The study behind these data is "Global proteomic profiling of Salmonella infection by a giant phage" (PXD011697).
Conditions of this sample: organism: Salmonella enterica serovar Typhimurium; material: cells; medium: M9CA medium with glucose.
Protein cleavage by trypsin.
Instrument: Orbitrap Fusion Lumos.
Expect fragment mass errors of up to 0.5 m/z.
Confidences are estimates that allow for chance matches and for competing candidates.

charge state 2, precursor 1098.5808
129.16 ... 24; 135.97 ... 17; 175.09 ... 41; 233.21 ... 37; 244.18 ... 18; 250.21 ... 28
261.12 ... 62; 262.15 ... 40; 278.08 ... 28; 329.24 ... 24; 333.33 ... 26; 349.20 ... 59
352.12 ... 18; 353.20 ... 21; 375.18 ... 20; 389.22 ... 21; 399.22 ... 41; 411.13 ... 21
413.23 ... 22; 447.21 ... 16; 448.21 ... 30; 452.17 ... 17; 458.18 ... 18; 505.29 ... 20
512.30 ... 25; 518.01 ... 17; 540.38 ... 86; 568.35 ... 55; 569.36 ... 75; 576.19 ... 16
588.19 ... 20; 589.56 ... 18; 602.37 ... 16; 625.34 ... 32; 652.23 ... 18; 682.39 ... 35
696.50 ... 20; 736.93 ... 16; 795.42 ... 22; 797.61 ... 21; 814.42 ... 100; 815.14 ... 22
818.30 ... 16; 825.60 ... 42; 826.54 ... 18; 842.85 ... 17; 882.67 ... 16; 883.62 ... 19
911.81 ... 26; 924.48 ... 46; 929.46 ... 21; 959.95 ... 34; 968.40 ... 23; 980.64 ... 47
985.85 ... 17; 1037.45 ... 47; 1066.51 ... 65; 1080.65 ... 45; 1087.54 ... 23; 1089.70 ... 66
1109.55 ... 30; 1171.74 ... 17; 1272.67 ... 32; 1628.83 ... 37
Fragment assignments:
175.09  y(1)
399.22  y(3)
512.30  y(4)
569.36  y(5)
682.39  y(6)
795.42  y(7)
980.64  y(9)
1109.55  y(10)
1272.67  y(11)
1628.83  y(15)
815.14  y(15) 2+
883.62  y(16) 2+
261.12  b(2)
568.35  b(5)
625.34  b(6)
696.50  b(7)
825.60  b(8)
924.48  b(9)
1087.54  b(10)
814.42  b(15) 2+
413.23  b(4)-H2O
233.21  a(2)
244.18  y(2)-H2O or b(2)-NH3
1089.70  prec-H2O 2+
135.97  Y immonium
826.54  b(8) isotope
Top candidate: LFLGHGAEVYEGQIIGIHSR, probability 99%
Cleavages seen: 15 of 19; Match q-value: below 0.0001